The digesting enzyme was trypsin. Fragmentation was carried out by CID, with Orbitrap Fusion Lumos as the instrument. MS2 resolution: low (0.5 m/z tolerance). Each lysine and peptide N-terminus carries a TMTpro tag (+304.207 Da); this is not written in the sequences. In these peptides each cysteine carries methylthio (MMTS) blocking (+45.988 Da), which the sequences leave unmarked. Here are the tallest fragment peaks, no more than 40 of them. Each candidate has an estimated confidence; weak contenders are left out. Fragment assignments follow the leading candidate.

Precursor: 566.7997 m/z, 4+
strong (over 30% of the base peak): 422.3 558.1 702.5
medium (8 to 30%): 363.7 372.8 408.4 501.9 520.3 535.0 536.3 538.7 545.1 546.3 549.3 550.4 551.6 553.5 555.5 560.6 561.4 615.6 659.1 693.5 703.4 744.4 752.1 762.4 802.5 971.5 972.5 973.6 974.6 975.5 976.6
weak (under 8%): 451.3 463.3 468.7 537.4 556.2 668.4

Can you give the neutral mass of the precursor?
(m/z − 1.00728) × 4 = 2263.170 Da.

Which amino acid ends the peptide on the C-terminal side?
That is lysine (K).

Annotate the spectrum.
451.3	y1 +K
558.1	y7²⁺
615.6	y8²⁺ +N
659.1	y9²⁺ +S
702.5	y10²⁺ +S
468.7	y10³⁺
752.1	y11²⁺ +V
501.9	y11³⁺
802.5	y12²⁺ +T
463.3	b2 +TG
762.4	b5 +TPT
546.3	b3-H2O
744.4	b5-H2O
536.3	a3

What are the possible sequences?
TGTPTVSSNSHSHSEK [very high]

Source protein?
Centrosome-associated protein ALMS1 (ALMS1, Q8TCU4), residues 945 to 960.

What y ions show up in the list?
y1, y7, y8, y9, y10, y11 and y12.